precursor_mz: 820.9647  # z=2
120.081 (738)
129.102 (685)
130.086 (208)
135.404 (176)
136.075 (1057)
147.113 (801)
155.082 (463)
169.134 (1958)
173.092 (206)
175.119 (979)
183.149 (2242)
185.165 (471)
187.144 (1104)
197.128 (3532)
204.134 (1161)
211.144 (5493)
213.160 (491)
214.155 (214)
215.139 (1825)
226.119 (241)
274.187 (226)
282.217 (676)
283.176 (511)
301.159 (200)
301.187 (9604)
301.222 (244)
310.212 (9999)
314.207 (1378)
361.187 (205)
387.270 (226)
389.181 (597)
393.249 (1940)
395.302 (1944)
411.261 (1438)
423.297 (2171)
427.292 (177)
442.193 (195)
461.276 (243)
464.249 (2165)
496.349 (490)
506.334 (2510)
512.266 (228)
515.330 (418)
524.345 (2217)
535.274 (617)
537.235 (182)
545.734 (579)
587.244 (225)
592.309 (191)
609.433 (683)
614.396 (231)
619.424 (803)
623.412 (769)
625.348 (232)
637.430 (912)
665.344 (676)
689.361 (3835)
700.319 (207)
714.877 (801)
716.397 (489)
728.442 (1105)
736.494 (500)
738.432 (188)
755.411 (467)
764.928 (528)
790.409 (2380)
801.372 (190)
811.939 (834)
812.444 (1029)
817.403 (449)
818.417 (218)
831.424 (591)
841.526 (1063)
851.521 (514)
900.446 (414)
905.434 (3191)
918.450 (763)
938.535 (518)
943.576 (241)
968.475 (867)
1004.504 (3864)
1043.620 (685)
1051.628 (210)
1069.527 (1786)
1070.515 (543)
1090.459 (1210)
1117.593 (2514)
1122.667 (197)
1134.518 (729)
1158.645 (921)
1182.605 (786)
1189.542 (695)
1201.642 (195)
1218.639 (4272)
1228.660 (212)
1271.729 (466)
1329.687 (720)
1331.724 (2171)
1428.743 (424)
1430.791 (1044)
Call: LPVITLVDTPGAYPGK
Confidence in the match: 0.99
Competing matches: nothing close
Modified residues: none | Molecular formula: C77H125N17O22 | Theoretical neutral mass: 1639.9185 Da | Intensity explained: 74% | Bonds covered: 13 of 15 | Species: Paracoccus denitrificans | Stretches of unproven order: L1-P2, G11-A12
Ion assignments:
  129.102 y(1)-H2O
  130.086 y(1)-NH3
  136.075 imm. Y
  147.113 y(1)
  155.082 internal PG
  169.134 internal PV-CO
  183.149 a(2)
  185.165 internal VI-CO
  187.144 internal IT-CO
  197.128 internal PV
  204.134 y(2)
  211.144 b(2)
  213.160 internal VI
  215.139 internal IT
  226.119 internal PGA
  282.217 a(3)
  283.176 y(3)-H2O
  301.187 y(3)
  310.212 b(3)
  314.207 internal VIT
  389.181 internal PGAY
  395.302 a(4)
  411.261 internal PVIT
  423.297 b(4)
  427.292 internal VITL
  464.249 y(4)
  496.349 a(5)
  506.334 b(5)-H2O
  524.345 b(5)
  592.309 y(6)
  609.433 a(6)
  619.424 b(6)-H2O
  623.412 internal PVITLV
  637.430 b(6)
  689.361 y(7)
  736.494 b(7)
  790.409 y(8)
  851.521 b(8)
  905.434 y(9)
  1004.504 y(10)
  1117.593 y(11)
  1218.639 y(12)
  1331.724 y(13)
  1430.791 y(14)
Further peaks fit a co-eluting peptide: FVHQGMTSSDVLDTTLNVQLVR (3+, m/z 820.76): y(1) 175.119, y(2) 274.187, y(3) 387.270, y(4) 515.330, y(5) 614.396, b(6) 700.319, y(6) 728.442, b(7) 801.372, y(7) 841.526, y(9) 1043.620, b(10) 1090.459, y(10) 1158.645, y(11) 1271.729

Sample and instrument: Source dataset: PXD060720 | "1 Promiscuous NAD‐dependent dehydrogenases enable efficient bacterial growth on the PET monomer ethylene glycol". Biological source: Paracoccus denitrificans SD1. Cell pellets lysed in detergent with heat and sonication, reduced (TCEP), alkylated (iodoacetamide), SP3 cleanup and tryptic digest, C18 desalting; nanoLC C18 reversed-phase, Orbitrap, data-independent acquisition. The sample: material: cells. Cleavage enzyme: trypsin. Which instrument and fragmentation? Orbitrap Exploris 480 and HCD.